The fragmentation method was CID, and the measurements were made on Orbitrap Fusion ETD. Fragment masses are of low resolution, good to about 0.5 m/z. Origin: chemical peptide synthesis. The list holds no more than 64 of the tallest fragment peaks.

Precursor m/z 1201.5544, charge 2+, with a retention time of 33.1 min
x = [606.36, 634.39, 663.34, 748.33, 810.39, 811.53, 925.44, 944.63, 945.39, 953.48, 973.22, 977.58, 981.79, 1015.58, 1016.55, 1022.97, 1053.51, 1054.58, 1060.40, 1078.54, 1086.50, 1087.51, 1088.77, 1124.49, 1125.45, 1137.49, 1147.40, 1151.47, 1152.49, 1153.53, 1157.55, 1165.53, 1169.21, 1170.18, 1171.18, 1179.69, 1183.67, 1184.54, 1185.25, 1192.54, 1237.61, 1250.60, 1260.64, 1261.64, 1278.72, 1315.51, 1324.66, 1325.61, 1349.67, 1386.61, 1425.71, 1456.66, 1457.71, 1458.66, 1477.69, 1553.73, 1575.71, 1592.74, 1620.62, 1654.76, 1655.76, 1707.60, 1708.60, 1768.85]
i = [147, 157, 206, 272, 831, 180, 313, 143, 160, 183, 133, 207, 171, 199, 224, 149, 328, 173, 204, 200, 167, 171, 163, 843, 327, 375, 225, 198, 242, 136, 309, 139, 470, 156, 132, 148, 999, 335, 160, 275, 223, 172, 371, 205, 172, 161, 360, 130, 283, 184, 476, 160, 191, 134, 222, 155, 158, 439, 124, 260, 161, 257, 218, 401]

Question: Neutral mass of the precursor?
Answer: Neutral mass: 2401.094 Da; formula: (m/z − 1.00728) × 2.

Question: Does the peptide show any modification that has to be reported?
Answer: Affirmative: cyclisation to pyroglutamate on the N-terminus.

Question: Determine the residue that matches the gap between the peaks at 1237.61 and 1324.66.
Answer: gap=87.05; residue=serine (S); residue mass=87.03

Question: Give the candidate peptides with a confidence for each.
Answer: {"(pyro)-QNTLGHNTQTSIAQDFSSEQGR": "near certain, 99%"}

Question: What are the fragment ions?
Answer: 663.34 [y(6)]; 810.39 [y(7)]; 925.44 [y(8)]; 1053.51 [y(9)]; 1124.49 [y(10)]; 1237.61 [y(11)]; 1324.66 [y(12)]; 1425.71 [y(13)]; 1553.73 [y(14)]; 1654.76 [y(15)]; 1768.85 [y(16)]; 953.48 [y(17)(2+)]; 634.39 [b(6)]; 748.33 [b(7)]; 977.58 [b(9)]; 1078.54 [b(10)]; 1165.53 [b(11)]; 1278.72 [b(12)]; 1349.67 [b(13)]; 1477.69 [b(14)]; 1592.74 [b(15)]; 1260.64 [b(12)-H2O]; 1575.71 [b(15)-NH3]; 606.36 [a(6)]; 1250.60 [a(12)]; 1192.54 [precursor-H2O(2+)]; 811.53 [y(7) M+1]; 1054.58 [y(9) M+1]; 1125.45 [y(10) M+1]; 1325.61 [y(12) M+1]; 1655.76 [y(15) M+1]

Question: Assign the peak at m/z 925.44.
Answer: It is y(8) at m/z 925.44: the last 8 residues (DFSSEQGR), charge 1+.

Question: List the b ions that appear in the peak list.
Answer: b6, b7, b9, b10, b11, b12, b13, b14 and b15.

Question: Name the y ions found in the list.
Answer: y6, y7, y8, y9, y10, y11, y12, y13, y14, y15, y16 and y17.